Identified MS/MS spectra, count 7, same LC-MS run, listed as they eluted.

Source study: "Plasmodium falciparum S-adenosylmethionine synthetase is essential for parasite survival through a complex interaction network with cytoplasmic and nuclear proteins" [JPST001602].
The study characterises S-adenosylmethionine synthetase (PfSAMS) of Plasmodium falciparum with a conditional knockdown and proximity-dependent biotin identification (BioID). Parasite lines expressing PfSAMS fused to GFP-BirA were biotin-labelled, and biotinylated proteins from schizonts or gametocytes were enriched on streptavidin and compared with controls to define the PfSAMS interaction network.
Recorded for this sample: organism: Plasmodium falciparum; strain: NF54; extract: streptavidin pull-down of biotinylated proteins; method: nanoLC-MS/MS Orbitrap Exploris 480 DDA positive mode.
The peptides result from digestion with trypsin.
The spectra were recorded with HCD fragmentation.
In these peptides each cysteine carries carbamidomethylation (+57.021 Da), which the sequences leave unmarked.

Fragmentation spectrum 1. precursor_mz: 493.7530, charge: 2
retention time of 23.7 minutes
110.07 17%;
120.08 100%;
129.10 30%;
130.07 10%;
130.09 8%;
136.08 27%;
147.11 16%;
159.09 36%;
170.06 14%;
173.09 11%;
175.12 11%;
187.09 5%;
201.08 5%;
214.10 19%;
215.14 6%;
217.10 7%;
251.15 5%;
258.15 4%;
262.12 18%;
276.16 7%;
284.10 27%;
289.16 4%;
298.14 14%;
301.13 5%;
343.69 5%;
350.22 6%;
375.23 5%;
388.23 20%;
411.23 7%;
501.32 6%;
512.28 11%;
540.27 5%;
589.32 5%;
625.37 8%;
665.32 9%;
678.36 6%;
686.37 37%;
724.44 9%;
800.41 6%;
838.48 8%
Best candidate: WNPAEIEK
ID confidence: near certain
Alternatives: none close
Mods: none; Precursor error: +4.6 ppm
Peak labels: 686.37 y6, 159.09 imm. W, 129.10 y1-H2O, 284.10 b2-NH3, 147.11 y1, 298.14 internal PAE, 130.09 y1-NH3, 276.16 y2, 411.23 internal PAEI, 800.41 y7, 343.69 y6 2+, 589.32 y5, 301.13 b2, 258.15 y2-H2O
Further peaks fit a co-eluting peptide: FNVLHVEK, 2+, precursor 493.28. Ions: 262.12 b2, 375.23 y3, 512.28 y4, 625.37 y5, 838.48 y7

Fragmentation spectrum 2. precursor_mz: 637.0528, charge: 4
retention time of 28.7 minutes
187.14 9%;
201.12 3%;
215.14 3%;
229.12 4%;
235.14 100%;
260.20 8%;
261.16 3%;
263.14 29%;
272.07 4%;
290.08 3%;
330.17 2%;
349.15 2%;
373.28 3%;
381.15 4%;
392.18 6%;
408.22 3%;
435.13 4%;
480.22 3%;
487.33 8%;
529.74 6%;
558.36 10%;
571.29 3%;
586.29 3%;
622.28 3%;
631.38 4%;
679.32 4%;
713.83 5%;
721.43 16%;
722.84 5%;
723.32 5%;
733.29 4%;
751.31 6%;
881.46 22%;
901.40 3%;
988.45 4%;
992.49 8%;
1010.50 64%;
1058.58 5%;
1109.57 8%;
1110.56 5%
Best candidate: NEHVMPNVHIADSISSDQYFNK
ID confidence: very likely
Alternatives: none close
Mods: none; Precursor error: +4.6 ppm
Peak labels: 529.74 b9 2+, 722.84 b13 2+, 713.83 b13-H2O 2+, 988.45 y8, 679.32 b12 2+, 381.15 b3, 261.16 y2, 408.22 y3, 586.29 b10 2+, 901.40 y7, 571.29 y4, 480.22 b4
Further peaks fit a co-eluting peptide: YVECYANILK, 2+, precursor 636.82. Ions: 260.20 y2, 263.14 b2, 373.28 y3, 392.18 b3, 487.33 y4, 558.36 y5, 721.43 y6, 881.46 y7, 1010.50 y8, 1109.57 y9

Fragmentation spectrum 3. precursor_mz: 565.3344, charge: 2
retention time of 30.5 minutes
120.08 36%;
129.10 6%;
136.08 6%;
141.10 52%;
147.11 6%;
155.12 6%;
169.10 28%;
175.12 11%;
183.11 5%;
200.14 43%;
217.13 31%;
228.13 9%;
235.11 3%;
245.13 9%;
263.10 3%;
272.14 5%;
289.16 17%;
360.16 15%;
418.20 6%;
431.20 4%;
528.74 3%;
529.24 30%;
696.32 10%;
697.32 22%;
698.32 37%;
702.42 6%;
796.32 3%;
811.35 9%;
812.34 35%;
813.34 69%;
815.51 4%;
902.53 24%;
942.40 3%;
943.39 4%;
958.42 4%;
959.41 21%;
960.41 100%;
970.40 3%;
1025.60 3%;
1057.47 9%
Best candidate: NISINNLTLK
ID confidence: very likely
Alternatives: none close
Mods: none; Precursor error: +3.5 ppm
Peak labels: 200.14 a2, 902.53 y8, 228.13 b2, 702.42 y6, 147.11 y1, 129.10 y1-H2O, 815.51 y7
Further peaks fit a co-eluting peptide: APFDMFENR, 2+, precursor 563.76. Ions: 169.10 b2, 175.12 y1, 289.16 y2, 418.20 y3, 431.20 b4, 696.32 y5, 811.35 y6

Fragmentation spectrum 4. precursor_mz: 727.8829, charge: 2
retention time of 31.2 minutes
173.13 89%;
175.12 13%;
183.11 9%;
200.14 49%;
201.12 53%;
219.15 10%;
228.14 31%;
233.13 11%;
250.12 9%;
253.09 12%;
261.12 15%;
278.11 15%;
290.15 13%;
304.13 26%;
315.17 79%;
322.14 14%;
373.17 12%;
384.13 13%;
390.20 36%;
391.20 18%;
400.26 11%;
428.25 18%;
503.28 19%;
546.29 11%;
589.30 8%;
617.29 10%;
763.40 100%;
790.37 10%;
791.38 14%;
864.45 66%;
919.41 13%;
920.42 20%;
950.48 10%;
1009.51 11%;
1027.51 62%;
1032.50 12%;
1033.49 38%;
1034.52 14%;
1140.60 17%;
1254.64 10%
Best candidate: SLNLYTPYINEK
ID confidence: near certain
Alternatives: none close
Mods: none; Precursor error: +4.1 ppm
Peak labels: 763.40 y6, 173.13 a2, 315.17 b3, 864.45 y7, 1027.51 y8, 201.12 b2, 200.14 internal LN-CO, 390.20 y3, 228.14 internal LN, 503.28 y4, 428.25 b4, 391.20 internal NLY, 1140.60 y9, 261.12 internal PY, 373.17 y3-NH3, 1009.51 y8-H2O, 233.13 internal PY-CO, 400.26 a4, 1254.64 y10, 617.29 internal PYINE, 183.11 b2-H2O
Further peaks fit a co-eluting peptide: SSFVLELNASDDR, 2+, precursor 726.85. Ions: 175.12 y1, 290.15 y2, 322.14 b3, 790.37 y7, 919.41 y8, 1032.50 y9

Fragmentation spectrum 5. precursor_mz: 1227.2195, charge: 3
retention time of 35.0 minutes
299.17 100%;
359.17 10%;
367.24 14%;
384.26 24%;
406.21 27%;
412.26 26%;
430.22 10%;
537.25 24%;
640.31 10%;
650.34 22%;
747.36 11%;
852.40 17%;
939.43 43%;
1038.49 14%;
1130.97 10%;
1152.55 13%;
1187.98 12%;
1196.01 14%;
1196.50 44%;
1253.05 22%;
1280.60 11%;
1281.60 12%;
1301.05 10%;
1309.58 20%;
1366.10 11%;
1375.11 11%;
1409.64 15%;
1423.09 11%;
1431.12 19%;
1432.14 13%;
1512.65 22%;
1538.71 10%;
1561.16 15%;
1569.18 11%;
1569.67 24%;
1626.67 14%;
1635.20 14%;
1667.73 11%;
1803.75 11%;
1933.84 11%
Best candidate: LANLMNYNELINNDDEHEQEQNVSSDIMCVK
ID confidence: very likely
Alternatives: none close
Mods: only the fixed ones; Precursor error: +3.5 ppm
Peak labels: 299.17 b3, 939.43 y8, 406.21 y3, 412.26 b4, 537.25 y4, 1569.67 y26 2+ M+1, 384.26 a4, 650.34 y5, 852.40 y7, 1409.64 y12, 1038.49 y9, 1196.01 y20 2+, 1152.55 y10, 1281.60 y11 M+1, 1280.60 y11, 1569.18 y26 2+, 747.36 y6-H2O, 430.22 internal ANLM, 640.31 b6-NH3

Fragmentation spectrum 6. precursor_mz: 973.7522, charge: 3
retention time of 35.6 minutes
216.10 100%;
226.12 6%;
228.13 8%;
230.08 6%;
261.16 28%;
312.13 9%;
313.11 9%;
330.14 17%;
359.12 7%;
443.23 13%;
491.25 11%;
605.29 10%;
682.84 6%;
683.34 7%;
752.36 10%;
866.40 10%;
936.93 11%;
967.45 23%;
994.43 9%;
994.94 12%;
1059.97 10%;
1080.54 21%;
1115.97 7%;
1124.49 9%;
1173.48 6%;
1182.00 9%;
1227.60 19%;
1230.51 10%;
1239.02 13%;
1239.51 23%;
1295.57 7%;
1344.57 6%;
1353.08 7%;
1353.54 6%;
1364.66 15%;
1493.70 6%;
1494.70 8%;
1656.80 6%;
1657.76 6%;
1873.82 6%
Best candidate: NTNLNDEMDSEYEHFLTNFNTENK
ID confidence: near certain
Alternatives: none close
Mods: none; Precursor error: +1.6 ppm
Peak labels: 216.10 b2, 261.16 y2, 967.45 y8, 1239.51 y20 2+ M+1, 1080.54 y9, 1227.60 y10, 330.14 b3, 1364.66 y11, 1239.02 y20 2+, 443.23 b4, 994.94 y16 2+ M+1, 491.25 y4, 936.93 y15 2+, 605.29 y5, 866.40 y7, 1230.51 y20-NH3 2+, 752.36 y6, 1182.00 y19 2+, 1124.49 y18 2+, 994.43 y16 2+, 312.13 b3-H2O, 313.11 b3-NH3, 228.13 internal NL, 1494.70 y12 M+1, 683.34 y11 2+ M+1, 1115.97 y18-NH3 2+, 359.12 internal NDE, 1295.57 y21 2+, 1493.70 y12, 1173.48 y19-NH3 2+, 682.84 y11 2+, 230.08 internal ND

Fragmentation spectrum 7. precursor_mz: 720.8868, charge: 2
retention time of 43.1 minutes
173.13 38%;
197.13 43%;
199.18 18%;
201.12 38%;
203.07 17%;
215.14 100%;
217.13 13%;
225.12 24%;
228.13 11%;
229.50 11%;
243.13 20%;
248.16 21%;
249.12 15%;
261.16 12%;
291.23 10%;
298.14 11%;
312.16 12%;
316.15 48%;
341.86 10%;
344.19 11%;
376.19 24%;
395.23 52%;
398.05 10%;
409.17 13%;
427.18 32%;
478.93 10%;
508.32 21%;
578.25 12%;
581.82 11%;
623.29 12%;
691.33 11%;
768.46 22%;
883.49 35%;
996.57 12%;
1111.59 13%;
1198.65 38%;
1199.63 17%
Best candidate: ELSDIDFLIFTK
ID confidence: near certain
Alternatives: none close
Mods: none; Precursor error: +2.9 ppm
Peak labels: 215.14 a2, 395.23 y3, 316.15 internal LSD, 173.13 internal LS-CO, 1198.65 y10, 201.12 internal LS, 883.49 y7, 427.18 b4-H2O, 376.19 internal IDF, 225.12 b2-H2O, 768.46 y6, 248.16 y2, 508.32 y4, 243.13 b2, 203.07 internal SD, 249.12 internal FT, 1111.59 y9, 312.16 b3-H2O, 996.57 y8, 261.16 internal FL, 298.14 internal LSD-H2O